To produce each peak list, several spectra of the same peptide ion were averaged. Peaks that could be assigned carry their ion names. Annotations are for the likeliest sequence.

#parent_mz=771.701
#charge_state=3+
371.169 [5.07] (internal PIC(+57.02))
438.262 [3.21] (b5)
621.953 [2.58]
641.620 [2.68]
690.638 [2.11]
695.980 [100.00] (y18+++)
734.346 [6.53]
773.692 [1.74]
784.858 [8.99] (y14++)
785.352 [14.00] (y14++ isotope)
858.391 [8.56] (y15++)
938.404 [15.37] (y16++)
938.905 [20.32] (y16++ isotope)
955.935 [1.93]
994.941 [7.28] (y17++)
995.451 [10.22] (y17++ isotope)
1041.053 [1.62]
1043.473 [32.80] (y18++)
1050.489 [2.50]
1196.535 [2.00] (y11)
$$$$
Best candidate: GGIPIC(+57.02)FPQFGTHGNLEQHGF
P(correct): 90%
PTMs: carbamidomethylation on C6
Formula: C105H149N29O29S
Monoisotopic mass: 2312.0797 Da
Intensity explained: 91%

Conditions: The sample analysed here came from Zea mays. Peptide fragmentation: CID.